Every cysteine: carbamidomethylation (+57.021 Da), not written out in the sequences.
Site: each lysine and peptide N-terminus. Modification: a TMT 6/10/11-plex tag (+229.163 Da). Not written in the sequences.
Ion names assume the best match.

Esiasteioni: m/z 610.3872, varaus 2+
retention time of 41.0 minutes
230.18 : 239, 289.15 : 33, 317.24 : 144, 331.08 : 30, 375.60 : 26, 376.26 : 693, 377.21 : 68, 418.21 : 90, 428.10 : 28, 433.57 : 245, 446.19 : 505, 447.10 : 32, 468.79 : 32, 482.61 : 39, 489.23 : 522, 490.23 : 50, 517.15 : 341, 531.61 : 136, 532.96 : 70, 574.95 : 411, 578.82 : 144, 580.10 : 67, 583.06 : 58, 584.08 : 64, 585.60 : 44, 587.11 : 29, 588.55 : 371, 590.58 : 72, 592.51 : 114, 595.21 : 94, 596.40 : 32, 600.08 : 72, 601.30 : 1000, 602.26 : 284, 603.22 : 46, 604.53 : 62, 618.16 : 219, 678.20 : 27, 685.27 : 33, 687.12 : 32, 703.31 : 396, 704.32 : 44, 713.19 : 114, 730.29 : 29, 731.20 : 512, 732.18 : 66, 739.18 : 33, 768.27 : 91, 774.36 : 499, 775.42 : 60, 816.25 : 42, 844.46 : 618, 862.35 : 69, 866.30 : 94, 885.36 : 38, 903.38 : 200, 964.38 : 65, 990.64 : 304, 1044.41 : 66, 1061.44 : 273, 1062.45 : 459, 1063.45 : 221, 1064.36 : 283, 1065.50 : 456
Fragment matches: prec-H2O++ at 601.30 | y(1) at 376.26 | b(6) at 844.46 | y(2) at 489.23 | b(5) at 731.20 | b(2) at 446.19 | y(5) at 774.36 | y(4) at 703.31 | b(3) at 517.15 | y(3) at 602.26 | b(4) at 618.16 | y(6) at 903.38 | b(1) at 317.24 | b(5)-H2O at 713.19 | a(2) at 418.21 | y(1) isotope at 377.21 | b(5) isotope at 732.18 | y(5) isotope at 775.42 | y(2) isotope at 490.23 | y(3) isotope at 603.22 | y(4) isotope at 704.32 | y(6)-H2O at 885.36 | a(1) at 289.15 | y(4)-H2O at 685.27 | b(2) isotope at 447.10 | b(2)-H2O at 428.10
Best hit: SEATLIK
Certainty: 99%
Not ruled out: none found
Modifications: only the fixed ones; Molecular formula: C49[13C]8H100N10[15N]2O16; Calculated mass: 1218.7589 Da; Precursor mass error: +0.7 ppm; Share of listed intensity explained: 57%; Cleavages seen: 6 of 6; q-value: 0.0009; Protein's organism: Mus musculus; Neutral mass: 1218.760 Da

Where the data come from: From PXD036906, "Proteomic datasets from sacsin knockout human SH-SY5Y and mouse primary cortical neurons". Derived from Mus musculus. The protease used was trypsin. Spectra were acquired by CID fragmentation. MS2 resolution: low (0.5 m/z tolerance).